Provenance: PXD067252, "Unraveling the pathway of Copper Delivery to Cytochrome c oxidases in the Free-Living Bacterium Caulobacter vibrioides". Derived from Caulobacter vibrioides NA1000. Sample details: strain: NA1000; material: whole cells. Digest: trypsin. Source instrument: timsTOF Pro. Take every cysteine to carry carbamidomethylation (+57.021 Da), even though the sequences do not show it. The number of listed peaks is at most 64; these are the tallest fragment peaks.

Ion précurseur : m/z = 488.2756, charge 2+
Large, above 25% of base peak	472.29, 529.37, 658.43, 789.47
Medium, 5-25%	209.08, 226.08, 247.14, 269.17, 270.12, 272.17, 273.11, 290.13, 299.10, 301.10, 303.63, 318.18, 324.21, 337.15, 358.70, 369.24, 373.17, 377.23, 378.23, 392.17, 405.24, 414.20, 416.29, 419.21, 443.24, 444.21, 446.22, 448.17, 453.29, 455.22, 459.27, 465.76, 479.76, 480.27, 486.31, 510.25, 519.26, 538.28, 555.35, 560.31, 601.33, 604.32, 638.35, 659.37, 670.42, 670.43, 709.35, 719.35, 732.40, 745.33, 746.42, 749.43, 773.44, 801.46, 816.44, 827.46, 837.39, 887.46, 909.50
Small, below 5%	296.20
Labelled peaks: 290.13 [a2]; 416.29 [y3]; 479.76 [precursor-17(2+)]; 529.37 [y4]; 658.43 [y5]; 789.47 [y6]
Proposed sequence: WMEILKR
Confidence: very likely
Runners-up: n/a
PTMs: none
Elemental formula: C45H74N12O10S
Calculated mass: 974.5372 Da
Error: -0.5 ppm
Share of listed intensity explained: 30%
Cleavages seen: 4 of 6
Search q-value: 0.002
Protein: protein O-GlcNAc transferase (CCNA_01164, A0A0H3C799)
Location: 441-447
Neutral mass: 974.537 Da